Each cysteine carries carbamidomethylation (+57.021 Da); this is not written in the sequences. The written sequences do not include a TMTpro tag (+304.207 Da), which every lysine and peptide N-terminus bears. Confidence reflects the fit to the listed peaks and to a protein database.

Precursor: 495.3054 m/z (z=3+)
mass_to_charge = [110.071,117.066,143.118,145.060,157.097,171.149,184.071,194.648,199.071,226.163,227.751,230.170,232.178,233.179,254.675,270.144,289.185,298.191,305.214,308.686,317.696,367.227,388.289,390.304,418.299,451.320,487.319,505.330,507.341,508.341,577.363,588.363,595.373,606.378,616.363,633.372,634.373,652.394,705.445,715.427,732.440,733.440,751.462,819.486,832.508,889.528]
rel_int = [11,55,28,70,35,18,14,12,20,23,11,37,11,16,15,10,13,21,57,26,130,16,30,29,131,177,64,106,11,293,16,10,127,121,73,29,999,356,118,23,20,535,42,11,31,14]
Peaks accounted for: 451.320 y1 +K, 226.163 y1^2, 508.341 y2 +G, 254.675 y2^2, 595.373 y3 +S, 298.191 y3^2, 652.394 y4 +G, 751.462 y5 +V, 418.299 b1 +L, 505.330 b2 +S, 634.373 b3 +E, 733.440 b4 +V, 832.508 b5 +V, 889.528 b6 +G, 577.363 y3-18, 289.185 y3-18^2, 317.696 y4-18^2, 367.227 y5-18^2, 487.319 b2-18, 616.363 b3-18, 715.427 b4-18, 390.304 a1, 606.378 a3, 705.445 a4, 117.066 internal-GS-28, 145.060 internal-GS, 157.097 internal-VG, 305.214 cleaved tag
Plausible peptides:
  LSEVVGSGK, very strong, 99%
Modified residues: only the fixed ones
Calculated monoisotopic mass: 1482.8903 Da
Precursor mass error: +2.7 ppm
Bond coverage: 8 of 8
From protein: Lipoamide acyltransferase component of branched-chain alpha-keto acid dehydrogenase complex, mitochondrial (DBT, P11182)
Position in protein: 188-196
Species: Homo sapiens

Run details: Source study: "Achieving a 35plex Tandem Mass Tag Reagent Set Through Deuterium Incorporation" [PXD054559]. Sample organism: Homo sapiens. The peptides result from digestion with trypsin. Note that fragmentation was by HCD.